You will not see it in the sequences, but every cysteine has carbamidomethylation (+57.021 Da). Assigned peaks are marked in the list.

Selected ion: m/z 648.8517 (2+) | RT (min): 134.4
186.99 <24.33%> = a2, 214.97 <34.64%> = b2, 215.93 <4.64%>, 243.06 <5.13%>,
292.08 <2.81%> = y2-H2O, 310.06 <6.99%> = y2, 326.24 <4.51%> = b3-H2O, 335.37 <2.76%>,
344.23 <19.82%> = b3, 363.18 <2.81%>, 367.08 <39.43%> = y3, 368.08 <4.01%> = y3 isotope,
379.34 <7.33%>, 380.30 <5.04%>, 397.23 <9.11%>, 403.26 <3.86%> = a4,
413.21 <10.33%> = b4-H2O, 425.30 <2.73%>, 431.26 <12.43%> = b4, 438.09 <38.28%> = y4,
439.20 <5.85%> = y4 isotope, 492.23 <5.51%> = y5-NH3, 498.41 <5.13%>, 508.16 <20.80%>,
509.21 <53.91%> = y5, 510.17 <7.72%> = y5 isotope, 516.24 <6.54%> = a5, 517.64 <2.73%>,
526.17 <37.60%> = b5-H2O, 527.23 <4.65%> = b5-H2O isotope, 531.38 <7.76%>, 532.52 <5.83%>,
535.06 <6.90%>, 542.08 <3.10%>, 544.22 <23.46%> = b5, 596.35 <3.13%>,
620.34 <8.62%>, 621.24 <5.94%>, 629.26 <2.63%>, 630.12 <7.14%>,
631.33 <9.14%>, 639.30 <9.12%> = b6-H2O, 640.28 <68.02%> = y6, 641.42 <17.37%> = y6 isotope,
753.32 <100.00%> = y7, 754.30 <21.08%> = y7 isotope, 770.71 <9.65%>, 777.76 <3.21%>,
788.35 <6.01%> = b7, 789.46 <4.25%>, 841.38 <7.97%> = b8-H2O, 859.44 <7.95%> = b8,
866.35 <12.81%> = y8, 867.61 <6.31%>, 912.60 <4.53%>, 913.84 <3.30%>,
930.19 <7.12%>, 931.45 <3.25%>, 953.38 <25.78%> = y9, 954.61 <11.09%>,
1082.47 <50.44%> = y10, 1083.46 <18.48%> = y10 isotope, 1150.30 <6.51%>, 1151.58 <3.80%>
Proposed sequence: TLESILMAAGYK
Probability correct: 99%
Chemical formula: C58H97N13O18S; Precursor error: +7.2 ppm; Share of listed intensity explained: 78%; Cleavages seen: 9 of 11; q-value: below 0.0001; Source protein: Dihydrofolate synthase/folylpolyglutamate synthase (folC, P08192); Protein positions: 66-77; Precursor neutral mass: 1295.689 Da; Order taken from the database: T1-L2, Y11-K12

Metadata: Sample from Escherichia coli. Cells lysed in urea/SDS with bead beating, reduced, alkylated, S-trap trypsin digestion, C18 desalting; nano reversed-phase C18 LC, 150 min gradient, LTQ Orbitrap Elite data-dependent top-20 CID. Protein cleavage by trypsin. MS2 spectra: CID, acquired on LTQ Orbitrap Elite. Fragment tolerance: 0.5 m/z.